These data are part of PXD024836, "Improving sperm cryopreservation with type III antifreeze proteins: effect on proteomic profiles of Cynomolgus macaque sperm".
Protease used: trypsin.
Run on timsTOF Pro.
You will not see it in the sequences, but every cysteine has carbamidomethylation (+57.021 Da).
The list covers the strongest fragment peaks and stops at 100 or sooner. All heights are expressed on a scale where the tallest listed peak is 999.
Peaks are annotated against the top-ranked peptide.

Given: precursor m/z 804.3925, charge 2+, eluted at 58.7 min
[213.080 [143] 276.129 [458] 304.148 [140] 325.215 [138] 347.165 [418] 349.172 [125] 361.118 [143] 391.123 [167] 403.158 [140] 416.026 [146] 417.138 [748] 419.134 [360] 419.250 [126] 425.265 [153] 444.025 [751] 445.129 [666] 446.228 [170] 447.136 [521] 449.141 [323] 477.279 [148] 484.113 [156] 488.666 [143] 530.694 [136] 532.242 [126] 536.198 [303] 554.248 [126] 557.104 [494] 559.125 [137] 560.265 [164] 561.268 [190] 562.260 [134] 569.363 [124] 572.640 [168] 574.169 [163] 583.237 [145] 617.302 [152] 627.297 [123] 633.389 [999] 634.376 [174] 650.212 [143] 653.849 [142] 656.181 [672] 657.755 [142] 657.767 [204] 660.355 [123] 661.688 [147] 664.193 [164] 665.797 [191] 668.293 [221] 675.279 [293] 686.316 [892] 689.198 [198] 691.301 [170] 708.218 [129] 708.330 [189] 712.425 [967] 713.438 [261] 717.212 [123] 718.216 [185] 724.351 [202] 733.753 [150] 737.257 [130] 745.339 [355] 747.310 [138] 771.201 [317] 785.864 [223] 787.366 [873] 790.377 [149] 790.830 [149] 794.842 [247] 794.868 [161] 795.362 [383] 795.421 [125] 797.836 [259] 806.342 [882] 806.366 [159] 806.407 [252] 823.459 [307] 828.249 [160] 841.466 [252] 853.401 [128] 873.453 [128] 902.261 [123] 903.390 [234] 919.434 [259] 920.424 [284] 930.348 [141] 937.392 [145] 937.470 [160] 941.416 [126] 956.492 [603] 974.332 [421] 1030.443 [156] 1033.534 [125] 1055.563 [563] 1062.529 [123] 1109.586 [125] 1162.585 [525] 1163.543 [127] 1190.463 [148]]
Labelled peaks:
532.24  y4
686.32  y6
787.37  y7
276.13  b2
347.17  b3
446.23  b4
561.27  b5
708.33  b6
691.30  b6-NH3
Proposed peptide: FQAVDFITPGTQHF (fair)
Observed mass: 1606.770 Da